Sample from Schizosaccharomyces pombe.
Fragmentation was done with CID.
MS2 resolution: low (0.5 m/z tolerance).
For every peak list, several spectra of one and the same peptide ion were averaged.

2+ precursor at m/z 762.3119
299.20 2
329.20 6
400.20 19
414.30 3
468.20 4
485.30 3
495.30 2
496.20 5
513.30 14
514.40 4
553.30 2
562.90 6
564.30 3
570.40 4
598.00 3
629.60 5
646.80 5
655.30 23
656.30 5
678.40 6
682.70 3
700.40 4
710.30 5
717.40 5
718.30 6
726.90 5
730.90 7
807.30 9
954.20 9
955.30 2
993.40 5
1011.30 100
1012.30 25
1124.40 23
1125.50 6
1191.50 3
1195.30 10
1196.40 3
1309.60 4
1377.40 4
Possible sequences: {"DVNAIGM[+15.9949]EDDDGEK": "secure, 99%"}
Modified residues: oxidation on M7 | Theoretical neutral mass: 1522.6093 Da | Intensity explained: 85% | Bonds covered: 9 of 13 | Protein: Uncharacterized protein C26H5.07c (SPAC26H5.07c, O13989) | Protein's organism: Schizosaccharomyces pombe | Residues whose order the peaks leave open: D1-V2, G12-E13
Matched peaks: 329.20: b3 | 400.20: b4 | 485.30: a5 | 495.30: b5-18 | 496.20: b5-17 | 513.30: b5 | 514.40: b5 M+1 | 553.30: b6-17 | 562.90: y10^2 | 570.40: b6 | 655.30: y12^2 | 678.40: y6 | 700.40: b7-17 | 717.40: b7 | 807.30: y7 | 954.20: y8 | 955.30: y8 M+1 | 993.40: y9-18 | 1011.30: y9 | 1012.30: y9 M+1 | 1124.40: y10 | 1125.50: y10 M+1 | 1191.50: b11 | 1195.30: y11 | 1196.40: y11 M+1 | 1309.60: y12 | 1377.40: b13